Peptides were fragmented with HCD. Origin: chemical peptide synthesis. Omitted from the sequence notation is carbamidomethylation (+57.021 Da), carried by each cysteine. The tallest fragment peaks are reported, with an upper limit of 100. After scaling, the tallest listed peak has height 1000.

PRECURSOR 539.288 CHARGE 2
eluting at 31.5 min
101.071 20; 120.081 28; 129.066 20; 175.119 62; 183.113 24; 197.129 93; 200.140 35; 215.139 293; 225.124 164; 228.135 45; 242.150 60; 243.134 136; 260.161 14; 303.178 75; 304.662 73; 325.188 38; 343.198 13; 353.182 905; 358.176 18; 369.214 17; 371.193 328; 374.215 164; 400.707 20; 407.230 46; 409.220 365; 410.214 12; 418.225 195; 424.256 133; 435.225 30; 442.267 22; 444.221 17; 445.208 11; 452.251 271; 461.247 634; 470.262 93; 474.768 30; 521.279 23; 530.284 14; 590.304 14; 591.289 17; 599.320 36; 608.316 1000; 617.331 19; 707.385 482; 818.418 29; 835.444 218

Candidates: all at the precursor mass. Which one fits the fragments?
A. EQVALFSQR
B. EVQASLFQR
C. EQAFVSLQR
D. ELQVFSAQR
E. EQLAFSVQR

ELQVFSAQR (D). Matched b and y ions per candidate: 3 for A, 3 for B, 3 for C, 14 for D and 5 for E.

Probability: 99%
Matched peaks:
y5 608.316
b3-H2O 353.182
y4 461.247
y6 707.385
y7-H2O²⁺ 409.220
b3 371.193
a2 215.139
b4-H2O 452.251
y7 835.444
y7²⁺ 418.225
y3 374.215
b2-H2O 225.124
b2 243.134
b4 470.262
y2 303.178
y5²⁺ 304.662
y1 175.119
int(LQ) 242.150
int(QV) 228.135
b5-H2O 599.320
int(QV-CO) 200.140
y8²⁺ 474.768
y7-NH3 818.418
immonium F 120.081
a4 442.267
immonium Q 101.071
b5 617.331
y5-NH3 591.289
y4-NH3 444.221
y5-H2O 590.304
parent-H2O²⁺ 530.284
a3 343.198